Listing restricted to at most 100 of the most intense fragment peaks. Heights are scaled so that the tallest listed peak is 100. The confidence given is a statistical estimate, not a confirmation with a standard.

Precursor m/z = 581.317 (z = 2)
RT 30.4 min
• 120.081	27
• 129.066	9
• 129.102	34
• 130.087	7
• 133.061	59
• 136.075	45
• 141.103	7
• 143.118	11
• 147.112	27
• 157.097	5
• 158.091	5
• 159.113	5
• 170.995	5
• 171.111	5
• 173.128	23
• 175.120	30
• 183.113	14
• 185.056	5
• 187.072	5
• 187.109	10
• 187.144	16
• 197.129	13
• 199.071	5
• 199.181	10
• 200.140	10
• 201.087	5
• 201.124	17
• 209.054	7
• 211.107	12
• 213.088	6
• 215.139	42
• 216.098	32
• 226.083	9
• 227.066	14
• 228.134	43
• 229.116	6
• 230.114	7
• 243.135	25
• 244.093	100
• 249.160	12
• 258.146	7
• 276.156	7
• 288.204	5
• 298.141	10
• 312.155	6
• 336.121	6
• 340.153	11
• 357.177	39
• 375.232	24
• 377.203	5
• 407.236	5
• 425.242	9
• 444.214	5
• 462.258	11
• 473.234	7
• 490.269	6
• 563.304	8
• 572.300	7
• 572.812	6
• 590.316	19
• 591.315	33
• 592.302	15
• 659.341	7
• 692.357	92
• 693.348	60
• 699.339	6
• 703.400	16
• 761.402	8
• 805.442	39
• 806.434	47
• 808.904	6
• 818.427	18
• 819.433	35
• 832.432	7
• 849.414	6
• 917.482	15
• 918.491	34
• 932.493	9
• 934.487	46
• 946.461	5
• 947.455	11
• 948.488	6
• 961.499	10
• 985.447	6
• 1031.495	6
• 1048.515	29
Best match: INEITTDSIR
Assignment confidence: fairly high, 90%
Modified residues: none | Formula: C48H84N14O19 | Monoisotopic mass: 1160.6037 Da | Share of listed intensity explained: 30% | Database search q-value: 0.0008 | Residues the ladder does not order: none
Peak labels: 158.091: y1-NH3; 175.120: y1; 200.140: a2; 211.107: b2-NH3; 228.134: b2; 288.204: y2; 340.153: b3-NH3; 357.177: b3; 375.232: y3; 473.234: y4-NH3; 490.269: y4; 572.300: precursor-H2O^2+; 591.315: y5; 692.357: y6; 805.442: y7; 934.487: y8; 1031.495: y9-NH3; 1048.515: y9

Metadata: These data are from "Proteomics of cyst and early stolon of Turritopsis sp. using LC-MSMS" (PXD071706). The peptides result from digestion with trypsin. The measurements used LTQ Orbitrap as the mass spectrometer and HCD for fragmentation.